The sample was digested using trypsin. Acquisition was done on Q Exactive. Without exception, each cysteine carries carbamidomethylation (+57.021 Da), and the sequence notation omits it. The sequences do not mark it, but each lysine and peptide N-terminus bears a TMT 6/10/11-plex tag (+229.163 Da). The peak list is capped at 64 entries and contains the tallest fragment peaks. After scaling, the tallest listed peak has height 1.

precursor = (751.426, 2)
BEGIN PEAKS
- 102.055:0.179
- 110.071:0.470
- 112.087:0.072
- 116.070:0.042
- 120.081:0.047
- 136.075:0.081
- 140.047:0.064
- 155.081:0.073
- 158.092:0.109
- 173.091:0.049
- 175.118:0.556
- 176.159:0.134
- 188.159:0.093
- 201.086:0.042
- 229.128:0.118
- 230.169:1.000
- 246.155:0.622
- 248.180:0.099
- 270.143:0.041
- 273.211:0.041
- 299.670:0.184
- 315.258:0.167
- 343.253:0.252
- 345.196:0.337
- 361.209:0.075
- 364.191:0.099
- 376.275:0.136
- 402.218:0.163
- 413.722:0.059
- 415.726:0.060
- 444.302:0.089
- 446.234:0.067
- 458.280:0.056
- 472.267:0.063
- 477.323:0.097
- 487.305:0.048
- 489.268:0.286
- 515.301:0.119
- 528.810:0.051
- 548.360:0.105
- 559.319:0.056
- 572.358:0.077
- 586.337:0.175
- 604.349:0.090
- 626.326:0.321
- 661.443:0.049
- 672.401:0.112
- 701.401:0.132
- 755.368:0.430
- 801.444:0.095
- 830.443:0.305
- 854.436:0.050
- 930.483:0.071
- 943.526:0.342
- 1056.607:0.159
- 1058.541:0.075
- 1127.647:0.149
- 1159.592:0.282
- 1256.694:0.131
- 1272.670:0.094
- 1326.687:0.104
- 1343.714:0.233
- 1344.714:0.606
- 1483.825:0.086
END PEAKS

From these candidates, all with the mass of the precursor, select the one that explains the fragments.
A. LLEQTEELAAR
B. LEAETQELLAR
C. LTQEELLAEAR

LTQEELLAEAR (C). A count of matched b and y ions gives 7 for A, 5 for B and 18 for C.

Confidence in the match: firm, 99%
Ions assigned:
102.055: imm(E)
112.087: imm(R-NH3)
158.092: y1-NH3
175.118: y1
229.128: y2-NH3
230.169: intact tag
246.155: y2
315.258: a1
343.253: b1
444.302: b2
446.234: y4
559.319: y5
572.358: b3
672.401: y6
701.401: b4
801.444: y7
830.443: b5
930.483: y8
943.526: b6
1056.607: b7
1058.541: y9
1127.647: b8
1159.592: y10
1256.694: b9